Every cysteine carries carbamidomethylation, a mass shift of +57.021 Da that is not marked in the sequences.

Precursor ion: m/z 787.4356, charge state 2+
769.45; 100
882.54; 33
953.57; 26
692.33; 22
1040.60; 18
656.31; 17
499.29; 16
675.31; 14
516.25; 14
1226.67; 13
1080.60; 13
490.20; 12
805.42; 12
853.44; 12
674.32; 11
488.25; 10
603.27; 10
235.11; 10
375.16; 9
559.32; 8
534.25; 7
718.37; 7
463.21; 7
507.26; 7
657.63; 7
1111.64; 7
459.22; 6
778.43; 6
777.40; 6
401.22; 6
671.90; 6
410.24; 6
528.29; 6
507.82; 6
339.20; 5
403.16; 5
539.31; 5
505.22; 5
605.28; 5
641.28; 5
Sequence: SFIDASAIPLAALER (0.99)
Modifications: none | Formula: C71H116N18O22 | Calculated monoisotopic mass: 1572.8512 Da | Share of listed intensity explained: 61% | Cleavages seen: 8 of 14 | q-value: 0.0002 | Organism: Caulobacter vibrioides | Neutral mass: 1572.857 Da | Cleavage: one end was not made by the enzyme | Order not shown by the fragments: S1-F2, P9-L10, A11-R15
Fragment assignments: {"235.11": "b2", "463.21": "b4", "516.25": "b5-18", "534.25": "b5", "559.32": "y5", "603.27": "b6-18", "674.32": "b7-18", "692.33": "b7", "769.45": "y7", "778.43": "prec-18^2", "805.42": "b8", "882.54": "y8", "953.57": "y9", "1040.60": "y10", "1111.64": "y11", "1226.67": "y12"}

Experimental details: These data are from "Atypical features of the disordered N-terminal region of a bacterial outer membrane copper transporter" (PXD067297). The origin of the sample is Caulobacter vibrioides NA1000. Caulobacter vibrioides strains with mutated or truncated PcoB (outer membrane copper transporter) and PcoA were compared by proteomics of periplasmic/outer membrane fractions. The study asks how the PcoB N-terminal domain affects PcoA and PcoB abundance and stability. The sample: strain: NA1000; medium: PYE. The sample was digested using trypsin. Spectra were acquired on timsTOF Pro.